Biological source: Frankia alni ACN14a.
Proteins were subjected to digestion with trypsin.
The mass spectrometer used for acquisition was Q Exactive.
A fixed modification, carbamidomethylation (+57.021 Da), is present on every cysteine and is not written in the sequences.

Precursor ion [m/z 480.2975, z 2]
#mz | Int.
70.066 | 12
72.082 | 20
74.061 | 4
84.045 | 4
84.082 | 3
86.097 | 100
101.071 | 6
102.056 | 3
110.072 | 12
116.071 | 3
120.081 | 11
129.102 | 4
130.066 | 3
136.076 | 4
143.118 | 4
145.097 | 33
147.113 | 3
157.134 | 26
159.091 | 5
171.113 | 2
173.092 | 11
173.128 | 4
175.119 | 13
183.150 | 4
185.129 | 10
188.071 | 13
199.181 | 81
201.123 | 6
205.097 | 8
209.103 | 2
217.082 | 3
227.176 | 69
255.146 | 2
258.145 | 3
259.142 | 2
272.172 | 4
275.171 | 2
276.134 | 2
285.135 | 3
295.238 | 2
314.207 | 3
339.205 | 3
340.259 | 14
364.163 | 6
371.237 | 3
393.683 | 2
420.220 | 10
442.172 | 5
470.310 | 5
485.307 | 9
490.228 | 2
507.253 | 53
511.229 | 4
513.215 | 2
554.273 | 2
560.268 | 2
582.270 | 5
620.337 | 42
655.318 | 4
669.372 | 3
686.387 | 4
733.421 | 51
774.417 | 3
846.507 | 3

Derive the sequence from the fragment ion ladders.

The precursor is at m/z 480.2975, its charge is 2+, and its neutral mass is 958.580 Da.

y ladder from the C-terminus, baseline water + proton = 19.018:
y1 175.119: +156.101 = R
y? 420.220: +245.101 = a mass that would fit M + N
y? 507.253: +87.033 = S
y? 620.337: +113.084 = L/I
y? 733.421: +113.084 = L/I
y? 846.507: +113.086 = L/I
From the final y ion to the whole peptide (MH+): 113.08 = L/I

Reading from the N-terminal end, the b series starts at a proton (1.007):
b2 227.176: +226.169 = a gap consistent with L/I + L/I
b3 340.259: +113.083 = L/I

Combined: LLLLS{245.101}R. These steps give only the mass of each gap. L = Leu or Ile.

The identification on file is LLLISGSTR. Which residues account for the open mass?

- GST: calculated 245.101, observed 245.101
Peptide mass: 958.581 Da (calculated).

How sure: very high, 99%
Ions assigned:
m/z 86.097: imm(L/I)
m/z 199.181: a2
m/z 227.176: b2
m/z 507.253: y5
m/z 733.421: y7
m/z 620.337: y6
m/z 340.259: b3
m/z 175.119: y1
m/z 420.220: y4
m/z 201.123: int IS
m/z 173.128: int IS-CO
m/z 74.061: imm(T)
m/z 846.507: y8
m/z 314.207: int LIS
m/z 258.145: int ISG
m/z 490.228: y5-NH3
m/z 259.142: y2-NH3